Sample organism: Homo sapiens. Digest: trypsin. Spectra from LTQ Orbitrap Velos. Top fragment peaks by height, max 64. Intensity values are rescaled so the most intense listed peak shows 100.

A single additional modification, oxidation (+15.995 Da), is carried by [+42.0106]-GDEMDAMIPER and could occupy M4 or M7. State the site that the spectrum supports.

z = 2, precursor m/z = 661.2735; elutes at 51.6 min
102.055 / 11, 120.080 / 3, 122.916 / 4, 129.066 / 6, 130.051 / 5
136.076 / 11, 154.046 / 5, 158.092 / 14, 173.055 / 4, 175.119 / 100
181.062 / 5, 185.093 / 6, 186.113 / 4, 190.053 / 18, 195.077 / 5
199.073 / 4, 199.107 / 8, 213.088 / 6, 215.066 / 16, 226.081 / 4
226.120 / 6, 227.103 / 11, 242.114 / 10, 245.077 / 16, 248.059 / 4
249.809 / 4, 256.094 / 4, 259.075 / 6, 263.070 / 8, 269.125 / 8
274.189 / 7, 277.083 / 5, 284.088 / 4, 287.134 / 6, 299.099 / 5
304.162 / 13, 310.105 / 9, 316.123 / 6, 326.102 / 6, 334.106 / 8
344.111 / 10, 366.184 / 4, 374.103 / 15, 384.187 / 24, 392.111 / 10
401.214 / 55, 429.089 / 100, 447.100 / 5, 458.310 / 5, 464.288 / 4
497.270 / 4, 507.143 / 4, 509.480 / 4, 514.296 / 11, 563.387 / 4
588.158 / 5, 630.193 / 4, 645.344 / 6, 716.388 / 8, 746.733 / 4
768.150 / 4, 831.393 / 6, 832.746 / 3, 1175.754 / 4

Site: M4. Peptide: [+42.0106]-GDEM[+15.9949]DAMIPER. A fit to y5 at 645.344, y6 at 716.388 and y7 at 831.393 is obtained with M4 and not with M7.

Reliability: 99%
Labelled peaks:
175.119 y1
304.162 y2
401.214 y3
514.296 y4
645.344 y5
716.388 y6
831.393 y7
215.066 b2
344.111 b3
158.092 y1-NH3
287.134 y2-NH3
384.187 y3-NH3
497.270 y4-NH3
326.102 b3-H2O
588.158 b5-H2O
199.107 int(PE-CO)
227.103 int(PE)
245.077 int(DE)
259.075 int(EM[+15.9949]-H2O)
263.070 int(M[+15.9949]D)
277.083 int(EM[+15.9949])
334.106 int(M[+15.9949]DA)
374.103 int(DEM[+15.9949]-H2O)
392.111 int(DEM[+15.9949])
507.143 int(DEM[+15.9949]D)
102.055 imm. E